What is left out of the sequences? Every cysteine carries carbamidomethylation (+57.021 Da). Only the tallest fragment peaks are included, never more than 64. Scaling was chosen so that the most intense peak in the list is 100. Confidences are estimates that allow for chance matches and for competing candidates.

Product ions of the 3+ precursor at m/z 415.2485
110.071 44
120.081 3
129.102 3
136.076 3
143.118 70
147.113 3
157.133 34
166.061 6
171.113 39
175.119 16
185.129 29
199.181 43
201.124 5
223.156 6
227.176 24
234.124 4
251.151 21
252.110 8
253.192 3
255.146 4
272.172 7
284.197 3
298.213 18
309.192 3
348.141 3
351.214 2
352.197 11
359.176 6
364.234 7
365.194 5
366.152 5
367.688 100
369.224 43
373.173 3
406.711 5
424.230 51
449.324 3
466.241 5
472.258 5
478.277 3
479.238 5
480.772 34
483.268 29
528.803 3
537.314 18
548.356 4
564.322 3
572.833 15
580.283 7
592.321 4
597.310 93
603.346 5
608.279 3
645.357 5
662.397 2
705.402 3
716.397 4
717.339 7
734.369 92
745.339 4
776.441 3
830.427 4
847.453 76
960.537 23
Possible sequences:
* VAIILHNNPPR, probability 99%
PTMs: none
Calculated monoisotopic mass: 1242.7197 Da
Matched intensity: 92%
Backbone bonds with an ion: 10 of 10
Organism: Dehalobacter restrictus
Order taken from the database: none
Peak assignments:
110.071 44 imm(H)
120.081 3 ?
129.102 3 ?
136.076 3 ?
143.118 70 a2
147.113 3 ?
157.133 34 int(AI-CO)
166.061 6 ?
171.113 39 b2
175.119 16 y1
185.129 29 int(AI)
199.181 43 int(II-CO)
201.124 5 ?
223.156 6 int(LH-CO)
227.176 24 int(II)
234.124 4 ?
251.151 21 int(LH)
252.110 8 int(HN)
253.192 3 ?
255.146 4 y2-NH3
272.172 7 y2
284.197 3 b3
298.213 18 int(AII)
309.192 3 ?
348.141 3 ?
351.214 2 y3-H2O
352.197 11 y3-NH3
359.176 6 y6-NH3²⁺
364.234 7 int(ILH)
365.194 5 int(LHN)
366.152 5 int(HNN)
367.688 100 y6²⁺
369.224 43 y3
373.173 3 ?
406.711 5 ?
424.230 51 y7²⁺
449.324 3 ?
466.241 5 y4-NH3
472.258 5 y8-NH3²⁺
478.277 3 int(ILHN)
479.238 5 int(LHNN)
480.772 34 y8²⁺
483.268 29 y4
528.803 3 y9-NH3²⁺
537.314 18 y9²⁺
548.356 4 ?
564.322 3 y10-NH3²⁺
572.833 15 y10²⁺
580.283 7 y5-NH3
592.321 4 ?
597.310 93 y5
603.346 5 ?
608.279 3 ?
645.357 5 ?
662.397 2 ?
705.402 3 ?
716.397 4 ?
717.339 7 y6-NH3
734.369 92 y6
745.339 4 ?
776.441 3 ?
830.427 4 y7-NH3
847.453 76 y7
960.537 23 y8

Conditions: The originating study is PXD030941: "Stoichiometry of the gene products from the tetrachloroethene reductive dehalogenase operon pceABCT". The sample was sourced from Dehalobacter restrictus. The proteins underwent trypsin digestion. Spectra were recorded on Orbitrap Exploris 480 using HCD fragmentation.